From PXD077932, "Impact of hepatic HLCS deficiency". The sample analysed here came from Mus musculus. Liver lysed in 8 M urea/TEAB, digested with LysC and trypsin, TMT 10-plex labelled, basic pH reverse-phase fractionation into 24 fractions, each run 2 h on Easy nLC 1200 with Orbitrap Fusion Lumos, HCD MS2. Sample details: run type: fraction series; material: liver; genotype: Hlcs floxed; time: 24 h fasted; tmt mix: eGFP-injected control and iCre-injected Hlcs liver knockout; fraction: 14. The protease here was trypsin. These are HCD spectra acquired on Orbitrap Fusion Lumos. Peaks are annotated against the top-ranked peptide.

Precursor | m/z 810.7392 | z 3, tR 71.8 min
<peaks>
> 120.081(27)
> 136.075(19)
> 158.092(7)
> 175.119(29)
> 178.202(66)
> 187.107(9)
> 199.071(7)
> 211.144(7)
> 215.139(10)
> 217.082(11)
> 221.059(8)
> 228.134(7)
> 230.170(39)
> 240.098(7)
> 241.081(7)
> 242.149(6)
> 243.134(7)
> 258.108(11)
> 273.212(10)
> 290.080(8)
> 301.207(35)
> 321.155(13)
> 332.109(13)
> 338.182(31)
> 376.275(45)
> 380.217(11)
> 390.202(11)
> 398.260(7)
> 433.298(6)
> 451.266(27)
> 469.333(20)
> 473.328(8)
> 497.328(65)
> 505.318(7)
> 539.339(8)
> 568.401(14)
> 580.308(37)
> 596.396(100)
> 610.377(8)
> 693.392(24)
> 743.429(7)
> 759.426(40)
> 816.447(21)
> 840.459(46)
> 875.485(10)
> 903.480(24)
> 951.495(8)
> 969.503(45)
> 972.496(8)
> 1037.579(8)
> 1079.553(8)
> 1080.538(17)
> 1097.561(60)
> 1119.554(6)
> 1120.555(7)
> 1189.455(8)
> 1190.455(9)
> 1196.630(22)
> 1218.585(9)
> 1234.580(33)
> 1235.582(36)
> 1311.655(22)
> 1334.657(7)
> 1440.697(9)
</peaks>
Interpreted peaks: 175.119 y1 +R, 338.182 y2 +Y, 451.266 y3 +I, 580.308 y4 +E, 693.392 y5 +L, 840.459 y6 +F, 969.503 y7 +E, 1097.561 y8 +Q, 1196.630 y9 +V, 1311.655 y10 +D, 1440.697 y11 +E, 301.207 b1 +[+229.1629]-A, 398.260 b2 +P, 497.328 b3 +V, 596.396 b4 +V, 759.426 b5 +M[+31.9898], 816.447 b6 +G, 903.480 b7 +S, 1119.554 b9 +SE, 1234.580 b10 +D, 158.092 y1-NH3, 321.155 y2-NH3, 951.495 y7-H2O, 1079.553 y8-H2O, 1080.538 y8-NH3, 972.496 b8-H2O, 273.212 a1, 469.333 a3, 568.401 a4, 875.485 a7, 199.071 SE-H2O internal, 215.139 LE-CO internal, 217.082 SE internal, 221.059 M[+31.9898]G internal, 228.134 VQ internal, 240.098 QE-H2O internal, 243.134 LE internal, 258.108 QE internal, 332.109 SED internal, 390.202 EFL internal, 120.081 imm. F, 136.075 imm. Y, 230.170 cleaved tag, 1120.555 b9 isotope, 1235.582 b10 isotope
Peptide: [+229.1629]-APVVM[+31.9898]GSSEDVQEFLEIYR
Estimated confidence: 0.90
Other candidates: -
Modified residues: a TMT 6/10/11-plex tag on the N-terminus and dioxidation on M5 | Precursor error: -1.2 ppm | Explained intensity: 81% | Bonds covered: 18 of 18 | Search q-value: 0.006 | Protein match: Fructose-1,6-bisphosphatase 1 (Fbp1, Q9QXD6) | Precursor neutral mass: 2429.196 Da | Residues the ladder does not order: none